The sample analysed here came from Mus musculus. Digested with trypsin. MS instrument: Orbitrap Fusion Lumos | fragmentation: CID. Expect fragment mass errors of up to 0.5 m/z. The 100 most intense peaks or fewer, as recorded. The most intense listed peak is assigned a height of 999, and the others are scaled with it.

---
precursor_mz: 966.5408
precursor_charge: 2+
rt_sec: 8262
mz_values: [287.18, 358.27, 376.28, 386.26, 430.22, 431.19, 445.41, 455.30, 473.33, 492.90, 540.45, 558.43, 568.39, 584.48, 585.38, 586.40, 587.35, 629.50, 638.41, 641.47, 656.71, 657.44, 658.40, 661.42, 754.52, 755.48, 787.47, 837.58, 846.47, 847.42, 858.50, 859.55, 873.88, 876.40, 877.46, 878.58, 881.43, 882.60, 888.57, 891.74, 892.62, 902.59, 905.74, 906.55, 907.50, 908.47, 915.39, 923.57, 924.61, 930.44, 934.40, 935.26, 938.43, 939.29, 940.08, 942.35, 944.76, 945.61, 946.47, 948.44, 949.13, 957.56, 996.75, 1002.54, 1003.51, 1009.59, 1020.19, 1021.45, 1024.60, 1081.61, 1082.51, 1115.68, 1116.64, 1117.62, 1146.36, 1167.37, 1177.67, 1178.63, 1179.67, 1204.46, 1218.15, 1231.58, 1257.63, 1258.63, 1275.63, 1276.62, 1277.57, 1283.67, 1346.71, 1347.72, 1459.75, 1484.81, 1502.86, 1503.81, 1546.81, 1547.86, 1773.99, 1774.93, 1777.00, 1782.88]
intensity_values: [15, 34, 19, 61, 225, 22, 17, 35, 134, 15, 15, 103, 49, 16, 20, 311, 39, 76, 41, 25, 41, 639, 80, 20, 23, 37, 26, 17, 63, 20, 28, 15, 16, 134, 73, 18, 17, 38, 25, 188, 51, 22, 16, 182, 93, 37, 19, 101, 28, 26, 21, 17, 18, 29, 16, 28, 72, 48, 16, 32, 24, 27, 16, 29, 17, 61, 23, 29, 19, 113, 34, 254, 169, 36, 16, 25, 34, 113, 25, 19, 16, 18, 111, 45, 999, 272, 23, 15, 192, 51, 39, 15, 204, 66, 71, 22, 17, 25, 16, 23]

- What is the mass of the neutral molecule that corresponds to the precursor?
  1931.067 Da, obtained as 2 × (m/z − 1.00728).

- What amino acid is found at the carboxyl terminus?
  Arginine, R.

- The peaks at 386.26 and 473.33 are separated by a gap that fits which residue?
  A difference of 87.07 is observed; it matches serine (S), residue mass 87.03.

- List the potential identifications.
  (tmt)-GVSLAPPGTPAPLDSPAR, probability 0.99

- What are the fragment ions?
  430.22: y4, 658.40: y6, 755.48: y7, 923.57: y9, 1081.61: y11, 1178.63: y12, 1275.63: y13, 638.41: y13^2, 1346.71: y14, 1459.75: y15, 1546.81: y16, 287.18: b1, 386.26: b2, 473.33: b3, 586.40: b4, 657.44: b5, 754.52: b6, 1009.59: b9, 1177.67: b11, 1502.86: b14, 906.55: y9-NH3, 1257.63: y13-H2O, 455.30: b3-H2O, 568.39: b4-H2O, 1484.81: b14-H2O, 358.27: a2, 558.43: a4, 957.56: prec-H2O^2, 431.19: y4 M+1, 587.35: b4 M+1, 907.50: y9-NH3 M+1, 924.61: y9 M+1, 1082.51: y11 M+1, 1179.67: y12 M+1, 1276.62: y13 M+1, 1347.72: y14 M+1, 1503.81: b14 M+1, 1547.86: y16 M+1

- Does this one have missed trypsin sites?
  Missed sites: 0.